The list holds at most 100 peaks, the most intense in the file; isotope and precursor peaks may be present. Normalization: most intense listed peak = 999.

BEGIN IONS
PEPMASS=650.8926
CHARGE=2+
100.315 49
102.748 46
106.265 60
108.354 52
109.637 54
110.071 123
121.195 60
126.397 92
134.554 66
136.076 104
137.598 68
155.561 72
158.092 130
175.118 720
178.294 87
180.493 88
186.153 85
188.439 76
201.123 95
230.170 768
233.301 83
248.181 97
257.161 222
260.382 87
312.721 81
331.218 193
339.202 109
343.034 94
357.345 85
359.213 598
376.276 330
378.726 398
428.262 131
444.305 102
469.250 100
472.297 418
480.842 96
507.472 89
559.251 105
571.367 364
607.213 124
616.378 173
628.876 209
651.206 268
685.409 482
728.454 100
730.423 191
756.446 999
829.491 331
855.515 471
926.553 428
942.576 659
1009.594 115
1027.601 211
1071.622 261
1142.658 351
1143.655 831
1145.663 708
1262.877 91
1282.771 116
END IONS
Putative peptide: [+229.1629]-ELVNAVATVR [0.99]
PTMs: a TMT 6/10/11-plex tag on the N-terminus
Share of listed intensity explained: 57%
Backbone bonds with an ion: 9 of 9
Observed mass: 1299.771 Da
Order not shown by the fragments: none
Interpreted peaks: 756.446 b5, 230.170 cleaved tag, 175.118 y1, 942.576 y9, 359.213 b1, 685.409 b4, 855.515 b6, 926.553 b7, 472.297 b2, 571.367 b3, 829.491 y8, 257.161 y2-NH3, 1027.601 b8, 331.218 a1, 730.423 y7, 616.378 y6, 428.262 y4-H2O, 158.092 y1-NH3, 1009.594 b8-H2O, 444.305 a2, 728.454 a5, 201.123 int(TV)

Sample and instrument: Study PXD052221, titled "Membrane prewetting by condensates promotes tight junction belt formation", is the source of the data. Source organism: Canis lupus familiaris. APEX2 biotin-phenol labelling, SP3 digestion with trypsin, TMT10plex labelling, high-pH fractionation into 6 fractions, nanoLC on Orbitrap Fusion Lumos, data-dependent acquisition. The sample: strain: MDCK-II. The proteins were cleaved with trypsin. Measurements were performed with Orbitrap Fusion Lumos as the instrument.